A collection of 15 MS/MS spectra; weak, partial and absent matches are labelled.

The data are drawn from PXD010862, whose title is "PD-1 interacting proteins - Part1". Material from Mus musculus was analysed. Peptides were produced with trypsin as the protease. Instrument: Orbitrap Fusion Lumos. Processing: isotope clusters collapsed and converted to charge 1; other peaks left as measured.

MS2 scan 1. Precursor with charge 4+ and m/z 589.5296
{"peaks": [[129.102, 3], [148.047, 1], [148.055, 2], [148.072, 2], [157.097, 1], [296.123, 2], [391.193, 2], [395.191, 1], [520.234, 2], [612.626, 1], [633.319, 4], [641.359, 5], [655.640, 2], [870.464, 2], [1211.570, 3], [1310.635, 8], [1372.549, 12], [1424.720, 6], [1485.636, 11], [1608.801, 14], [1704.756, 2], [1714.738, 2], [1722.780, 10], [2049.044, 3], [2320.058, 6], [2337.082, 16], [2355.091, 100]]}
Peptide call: IRELETQISELQEDLESER plus a calcium ion in place of two protons (+37.947 Da), site not determined
Confidence in the match: 0.40
Ion assignments:
| m/z | ion |
|---|---|
| 2355.091 | prec |
| 1372.549 | y11 |
| 1485.636 | y12 |
| 1722.780 | b14 |
| 641.359 | b5 |
| 633.319 | y5 |
| 1704.756 | b14-H2O |
| 520.234 | y4 |
| 870.464 | b7 |
| 1714.738 | y14 |
| 391.193 | y3 |

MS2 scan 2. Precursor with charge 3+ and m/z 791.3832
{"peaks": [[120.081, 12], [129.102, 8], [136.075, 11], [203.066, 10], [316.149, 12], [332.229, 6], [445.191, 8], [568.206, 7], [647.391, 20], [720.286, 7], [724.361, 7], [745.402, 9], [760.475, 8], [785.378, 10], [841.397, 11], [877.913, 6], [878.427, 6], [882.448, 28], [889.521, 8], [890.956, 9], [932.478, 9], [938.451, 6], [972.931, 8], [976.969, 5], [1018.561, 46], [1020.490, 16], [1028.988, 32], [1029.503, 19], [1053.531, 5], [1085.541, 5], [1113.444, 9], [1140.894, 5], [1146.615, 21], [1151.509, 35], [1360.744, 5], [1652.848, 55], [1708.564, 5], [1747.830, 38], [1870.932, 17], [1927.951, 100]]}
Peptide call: SDLEM[Oxidation]QYETLQEELMALK[Carbamidomethyl]K
Confidence in the match: 0.70
Ion assignments:
| m/z | ion |
|---|---|
| 1927.951 | y15 |
| 1652.848 | y13 |
| 1018.561 | y8 |
| 1028.988 | y16^2+ |
| 882.448 | y14-NH3^2+ |
| 1146.615 | y9 |
| 647.391 | y5 |
| 1020.490 | y16-NH3^2+ |
| 316.149 | b3 |
| 136.075 | imm Y |
| 203.066 | b2 |
| 785.378 | prec-H2O^3+ |
| 745.402 | y12^2+ |
| 890.956 | y14^2+ |
| 1113.444 | b9 |
| 889.521 | y7 |
| 129.102 | y1-H2O |
| 445.191 | b4 |
| 760.475 | y6 |
| 568.206 | internal-EM[Oxidation]QY |
| 720.286 | b6 |
| 332.229 | y2 |
| 1360.744 | y11 |
| 1085.541 | y17^2+ |

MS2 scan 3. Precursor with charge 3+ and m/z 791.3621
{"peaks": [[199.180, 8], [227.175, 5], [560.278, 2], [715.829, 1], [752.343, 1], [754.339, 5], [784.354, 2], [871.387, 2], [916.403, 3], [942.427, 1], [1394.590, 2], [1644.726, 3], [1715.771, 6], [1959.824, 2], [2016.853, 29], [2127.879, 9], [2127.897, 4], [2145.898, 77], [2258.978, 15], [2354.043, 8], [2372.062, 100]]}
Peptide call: unknown

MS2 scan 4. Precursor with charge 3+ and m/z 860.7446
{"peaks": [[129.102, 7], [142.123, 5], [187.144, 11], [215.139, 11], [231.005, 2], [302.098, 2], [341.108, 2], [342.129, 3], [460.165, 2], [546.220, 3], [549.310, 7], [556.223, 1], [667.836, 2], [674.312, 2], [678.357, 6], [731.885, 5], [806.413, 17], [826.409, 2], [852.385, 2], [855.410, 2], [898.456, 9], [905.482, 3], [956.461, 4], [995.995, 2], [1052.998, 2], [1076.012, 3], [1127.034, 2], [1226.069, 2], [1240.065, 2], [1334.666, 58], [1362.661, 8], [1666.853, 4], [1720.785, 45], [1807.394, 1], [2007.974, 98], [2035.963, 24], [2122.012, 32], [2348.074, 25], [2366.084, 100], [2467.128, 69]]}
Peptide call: ITS[Formyl]ENPDEGFKPSSGTVQELNFR
Confidence in the match: 0.85
Ion assignments:
| m/z | ion |
|---|---|
| 2366.084 | y21 |
| 2007.974 | y18 |
| 2467.128 | y22 |
| 1334.666 | y12 |
| 2122.012 | y19 |
| 2348.074 | y21-H2O |
| 806.413 | y6 |
| 187.144 | a2 |
| 215.139 | b2 |
| 898.456 | y16^2+ |
| 549.310 | y4 |
| 678.357 | y5 |
| 731.885 | y13^2+ |
| 1666.853 | y15 |
| 342.129 | internal-PDE |
| 546.220 | internal-PDEGF |
| 905.482 | y7 |
| 674.312 | internal-PDEGFK |
| 1052.998 | y19-NH3^2+ |
| 667.836 | y12^2+ |
| 302.098 | internal-DEG |
| 460.165 | internal-TS[Formyl]EN |
| 556.223 | b5-NH3 |

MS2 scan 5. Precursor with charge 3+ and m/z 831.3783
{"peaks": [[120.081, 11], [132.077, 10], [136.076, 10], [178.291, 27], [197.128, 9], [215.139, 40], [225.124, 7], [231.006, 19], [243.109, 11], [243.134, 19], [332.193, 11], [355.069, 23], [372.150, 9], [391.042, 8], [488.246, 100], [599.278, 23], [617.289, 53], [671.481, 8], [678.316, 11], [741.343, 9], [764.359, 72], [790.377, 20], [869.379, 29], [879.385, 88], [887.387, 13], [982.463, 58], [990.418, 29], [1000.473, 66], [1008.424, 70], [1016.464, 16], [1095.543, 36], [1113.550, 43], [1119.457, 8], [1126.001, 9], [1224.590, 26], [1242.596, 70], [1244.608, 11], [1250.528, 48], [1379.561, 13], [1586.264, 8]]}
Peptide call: EIETYHNLLEGGQEDFES[Dehydrated]SGAGK
Confidence in the match: 0.45
Competing matches: EIETYHNLLEGGQEDFESS[Dehydrated]GAGK (0.45)
Ion assignments, assuming the first:
| m/z | ion |
|---|---|
| 488.246 | y6 |
| 879.385 | y9 |
| 764.359 | y8 |
| 1242.596 | b10 |
| 1008.424 | y10 |
| 1000.473 | b8 |
| 982.463 | b8-H2O |
| 617.289 | y7 |
| 1250.528 | y13 |
| 1113.550 | b9 |
| 215.139 | a2 |
| 1095.543 | b9-H2O |
| 869.379 | b7-H2O |
| 990.418 | y10-H2O |
| 1224.590 | b10-H2O |
| 599.278 | y7-H2O |
| 243.134 | b2 |
| 887.387 | b7 |
| 1379.561 | y14 |
| 120.081 | imm F |
| 332.193 | y4 |
| 243.109 | internal-GGQ |
| 136.076 | imm Y |
| 372.150 | internal-EGGQ |
| 1119.457 | y11-NH3 |
| 225.124 | b2-H2O |

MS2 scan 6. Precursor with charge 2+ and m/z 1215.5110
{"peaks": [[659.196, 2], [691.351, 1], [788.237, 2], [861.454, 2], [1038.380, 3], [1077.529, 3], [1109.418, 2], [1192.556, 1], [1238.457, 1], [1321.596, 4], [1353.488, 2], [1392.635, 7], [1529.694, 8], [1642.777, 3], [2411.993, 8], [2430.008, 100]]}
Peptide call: C[Pyro-carbamidomethyl]EEQEELHAEDSEGLTTQWR
Confidence in the match: 0.35
Ion assignments:
| m/z | ion |
|---|---|
| 2430.008 | prec |
| 1529.694 | y13 |
| 1392.635 | y12 |
| 1321.596 | y11 |
| 1077.529 | y9 |
| 1038.380 | b8 |
| 1642.777 | y14 |
| 1353.488 | b11 |
| 659.196 | b5 |
| 788.237 | b6 |
| 861.454 | y7 |
| 1109.418 | b9 |
| 691.351 | y5 |
| 1192.556 | y10 |
| 1238.457 | b10 |

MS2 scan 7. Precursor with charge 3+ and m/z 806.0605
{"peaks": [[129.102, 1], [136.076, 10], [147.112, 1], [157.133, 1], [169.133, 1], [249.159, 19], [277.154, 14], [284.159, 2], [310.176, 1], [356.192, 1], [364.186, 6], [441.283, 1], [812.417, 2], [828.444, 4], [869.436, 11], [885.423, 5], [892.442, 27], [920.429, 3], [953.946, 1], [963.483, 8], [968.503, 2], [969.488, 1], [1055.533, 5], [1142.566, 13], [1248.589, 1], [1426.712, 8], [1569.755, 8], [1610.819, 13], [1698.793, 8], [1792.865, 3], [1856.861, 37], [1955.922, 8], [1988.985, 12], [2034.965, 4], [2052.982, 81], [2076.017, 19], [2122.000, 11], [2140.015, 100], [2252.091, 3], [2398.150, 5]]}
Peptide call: no peptide assigned

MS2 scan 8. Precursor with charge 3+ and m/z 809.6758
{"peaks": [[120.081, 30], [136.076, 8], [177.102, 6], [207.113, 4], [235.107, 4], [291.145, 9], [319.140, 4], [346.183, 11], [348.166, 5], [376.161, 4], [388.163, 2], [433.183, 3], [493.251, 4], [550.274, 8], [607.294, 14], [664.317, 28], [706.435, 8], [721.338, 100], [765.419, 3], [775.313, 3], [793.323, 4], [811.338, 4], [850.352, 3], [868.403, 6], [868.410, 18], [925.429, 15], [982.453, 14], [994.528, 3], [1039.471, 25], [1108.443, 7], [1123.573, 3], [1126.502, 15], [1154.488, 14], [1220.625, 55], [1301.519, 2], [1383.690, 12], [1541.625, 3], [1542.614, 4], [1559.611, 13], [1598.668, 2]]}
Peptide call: GGGFGGGSSFGGGS[Formyl]GFSGGGFGGGGFGGGR
Confidence in the match: 0.65
Competing matches: GGGFGGGSSFGGGSGFS[Formyl]GGGFGGGGFGGGR (0.10)
Ion assignments, assuming the first:
| m/z | ion |
|---|---|
| 721.338 | y9 |
| 120.081 | imm F |
| 664.317 | y8 |
| 1039.471 | y13 |
| 1126.502 | y14 |
| 925.429 | y11 |
| 607.294 | y7 |
| 982.453 | y12 |
| 1559.611 | b20 |
| 346.183 | y4 |
| 291.145 | a4 |
| 550.274 | y6 |
| 868.403 | y10 |
| 348.166 | a5 |
| 493.251 | y5 |
| 376.161 | b5 |
| 811.338 | b10 |
| 793.323 | b10-H2O |
| 207.113 | internal-SF-CO |
| 235.107 | internal-SF |
| 319.140 | b4 |
| 850.352 | b11-H2O |
| 433.183 | b6 |
| 1301.519 | b16 |
| 1598.668 | y20-H2O |

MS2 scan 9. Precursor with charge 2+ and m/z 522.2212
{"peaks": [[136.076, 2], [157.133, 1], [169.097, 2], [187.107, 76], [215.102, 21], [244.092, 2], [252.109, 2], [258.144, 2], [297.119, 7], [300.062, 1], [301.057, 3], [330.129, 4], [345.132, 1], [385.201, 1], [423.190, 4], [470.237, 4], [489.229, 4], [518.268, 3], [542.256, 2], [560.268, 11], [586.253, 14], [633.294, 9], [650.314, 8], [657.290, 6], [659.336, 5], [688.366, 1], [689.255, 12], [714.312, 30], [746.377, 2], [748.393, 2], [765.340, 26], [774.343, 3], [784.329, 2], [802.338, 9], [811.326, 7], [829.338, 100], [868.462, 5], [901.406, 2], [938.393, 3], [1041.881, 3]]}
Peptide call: DVDGAYM[Oxidation]T[Formyl]K
Confidence in the match: 0.90
Ion assignments:
| m/z | ion |
|---|---|
| 829.338 | y7 |
| 187.107 | a2 |
| 714.312 | y6 |
| 765.340 | y7-CH4SO |
| 215.102 | b2 |
| 586.253 | y4 |
| 650.314 | y6-CH4SO |
| 811.326 | y7-H2O |
| 657.290 | y5 |
| 330.129 | b3 |
| 423.190 | y3 |
| 136.076 | imm Y |
| 258.144 | y2-H2O |
| 244.092 | internal-DGA |

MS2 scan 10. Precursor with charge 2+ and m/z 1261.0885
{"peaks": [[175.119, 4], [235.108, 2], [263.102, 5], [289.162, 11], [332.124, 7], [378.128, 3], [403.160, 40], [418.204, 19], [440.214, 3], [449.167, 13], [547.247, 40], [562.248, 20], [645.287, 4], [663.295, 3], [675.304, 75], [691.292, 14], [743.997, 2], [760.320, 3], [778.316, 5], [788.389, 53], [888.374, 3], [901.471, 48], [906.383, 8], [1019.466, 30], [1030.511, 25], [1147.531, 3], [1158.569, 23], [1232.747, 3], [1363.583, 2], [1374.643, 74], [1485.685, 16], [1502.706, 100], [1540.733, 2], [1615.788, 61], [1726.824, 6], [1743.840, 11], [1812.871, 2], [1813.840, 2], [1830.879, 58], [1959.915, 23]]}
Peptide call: DFS[Formyl]ALESQLQDTQELLQEENR
Confidence in the match: 0.80
Ion assignments:
| m/z | ion |
|---|---|
| 1502.706 | y12 |
| 675.304 | y5 |
| 1374.643 | y11 |
| 1615.788 | y13 |
| 1830.879 | y15 |
| 788.389 | y6 |
| 901.471 | y7 |
| 547.247 | y4 |
| 1019.466 | b9 |
| 1030.511 | y8 |
| 1158.569 | y9 |
| 1959.915 | y16 |
| 562.248 | b5 |
| 418.204 | y3 |
| 1485.685 | y12-NH3 |
| 691.292 | b6 |
| 449.167 | b4 |
| 1743.840 | y14 |
| 289.162 | y2 |
| 906.383 | b8 |
| 1726.824 | y14-NH3 |
| 263.102 | b2 |
| 778.316 | b7 |
| 175.119 | y1 |
| 1147.531 | b10 |
| 663.295 | a6 |
| 378.128 | b3 |
| 760.320 | b7-H2O |
| 888.374 | b8-H2O |
| 1813.840 | y15-NH3 |
| 1812.871 | y15-H2O |
| 235.108 | a2 |

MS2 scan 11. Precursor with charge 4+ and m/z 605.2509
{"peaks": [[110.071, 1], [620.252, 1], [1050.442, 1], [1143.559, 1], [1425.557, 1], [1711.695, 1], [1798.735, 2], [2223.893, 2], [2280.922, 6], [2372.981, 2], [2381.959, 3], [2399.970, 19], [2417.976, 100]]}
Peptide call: no confident match

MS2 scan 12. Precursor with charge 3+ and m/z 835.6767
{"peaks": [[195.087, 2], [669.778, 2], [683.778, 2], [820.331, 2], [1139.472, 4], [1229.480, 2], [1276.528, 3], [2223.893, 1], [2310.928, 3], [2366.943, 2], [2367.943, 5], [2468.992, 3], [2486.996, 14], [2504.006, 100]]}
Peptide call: HGSGSGHSSSYGQHGSGSGWS[Formyl]SSSGR
Confidence in the match: 0.05
Competing matches: HGSGSGHSSSYGQHGSGSGWSS[Formyl]SSGR (0.05); HGSGSGHSSSYGQHGSGSGWSSS[Formyl]SGR (0.05); HGSGSGHSSSYGQHGSGSGWSSSS[Formyl]GR (0.05)
Ion assignments, assuming the first:
| m/z | ion |
|---|---|
| 2367.943 | y25 |
| 1139.472 | y12 |
| 2310.928 | y24 |
| 1276.528 | y13 |
| 195.087 | b2 |
| 683.778 | b14^2+ |
| 1229.480 | b13 |
| 2223.893 | y23 |

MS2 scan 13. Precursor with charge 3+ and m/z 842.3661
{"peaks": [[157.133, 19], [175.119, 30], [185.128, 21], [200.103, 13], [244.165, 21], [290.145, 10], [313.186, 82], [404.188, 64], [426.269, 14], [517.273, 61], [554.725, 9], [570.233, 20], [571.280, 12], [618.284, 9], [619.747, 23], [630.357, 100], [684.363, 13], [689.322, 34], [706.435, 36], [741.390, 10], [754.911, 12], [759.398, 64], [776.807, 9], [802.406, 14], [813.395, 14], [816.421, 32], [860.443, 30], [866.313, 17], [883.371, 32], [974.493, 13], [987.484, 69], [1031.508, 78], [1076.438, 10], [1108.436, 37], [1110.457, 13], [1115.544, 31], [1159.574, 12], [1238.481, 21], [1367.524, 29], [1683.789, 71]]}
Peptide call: IAQLEEELEEEQGNTELINDR with an iron(III) ion in place of three protons (+52.911 Da) (unlocalised)
Confidence in the match: 0.90
Ion assignments:
| m/z | ion |
|---|---|
| 630.357 | y5 |
| 313.186 | b3 |
| 1031.508 | y9 |
| 759.398 | y6 |
| 404.188 | y3 |
| 517.273 | y4 |
| 1108.436 | b9 |
| 860.443 | y7 |
| 175.119 | y1 |
| 185.128 | b2 |
| 157.133 | a2 |
| 866.313 | b7 |
| 426.269 | b4 |
| 200.103 | internal-AQ |
| 974.493 | y8 |
| 571.280 | y10-H2O^2+ |
| 1159.574 | y10 |
| 741.390 | y6-H2O |
| 290.145 | y2 |

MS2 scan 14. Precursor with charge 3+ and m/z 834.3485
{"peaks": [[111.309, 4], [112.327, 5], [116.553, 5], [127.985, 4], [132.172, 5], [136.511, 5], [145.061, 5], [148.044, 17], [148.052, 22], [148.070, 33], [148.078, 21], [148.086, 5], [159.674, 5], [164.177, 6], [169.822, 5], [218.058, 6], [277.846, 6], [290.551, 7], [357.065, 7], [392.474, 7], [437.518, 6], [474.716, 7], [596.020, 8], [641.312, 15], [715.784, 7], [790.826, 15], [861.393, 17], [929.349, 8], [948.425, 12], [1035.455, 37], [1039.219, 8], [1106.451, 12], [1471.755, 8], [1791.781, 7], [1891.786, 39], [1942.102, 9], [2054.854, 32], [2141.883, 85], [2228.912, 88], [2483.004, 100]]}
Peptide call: SGQSSYGQHSSGSSQ[Deamidated]SSGYGQHGSR
Confidence in the match: 0.55
Competing matches: SGQSSYGQ[Deamidated]HSSGSSQSSGYGQHGSR (0.20); SGQ[Deamidated]SSYGQHSSGSSQSSGYGQHGSR (0.05)
Ion assignments, assuming the first:
| m/z | ion |
|---|---|
| 2228.912 | y22 |
| 2141.883 | y21 |
| 1891.786 | y19 |
| 1035.455 | y10 |
| 2054.854 | y20 |
| 861.393 | y8 |
| 641.312 | y6 |
| 948.425 | y9 |
| 1106.451 | b11 |
| 474.716 | y9^2+ |
| 145.061 | b2 |

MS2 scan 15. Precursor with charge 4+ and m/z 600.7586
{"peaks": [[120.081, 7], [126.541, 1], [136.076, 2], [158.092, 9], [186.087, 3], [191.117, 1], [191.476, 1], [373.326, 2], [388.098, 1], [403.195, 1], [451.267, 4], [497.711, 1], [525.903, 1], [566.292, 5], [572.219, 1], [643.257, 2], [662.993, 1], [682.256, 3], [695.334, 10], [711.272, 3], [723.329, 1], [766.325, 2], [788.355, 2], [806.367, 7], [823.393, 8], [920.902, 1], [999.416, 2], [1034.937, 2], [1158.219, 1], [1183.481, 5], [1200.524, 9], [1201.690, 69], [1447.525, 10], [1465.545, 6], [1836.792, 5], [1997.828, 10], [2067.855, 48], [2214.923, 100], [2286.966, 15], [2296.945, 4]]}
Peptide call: NAFAC[Carbamidomethyl]FDEEAIGTIQEDYLR + a calcium ion in place of two protons (+37.947 Da) (site open)
Confidence in the match: 0.40
Ion assignments:
| m/z | ion |
|---|---|
| 2214.923 | y18 |
| 2067.855 | y17 |
| 695.334 | y5 |
| 158.092 | a2 |
| 823.393 | y6 |
| 806.367 | y6-NH3 |
| 120.081 | imm F |
| 1836.792 | y15 |
| 566.292 | y4 |
| 451.267 | y3 |
| 186.087 | b2 |
| 136.076 | imm Y |
| 723.329 | y12^2+ |
| 403.195 | y6-H2O^2+ |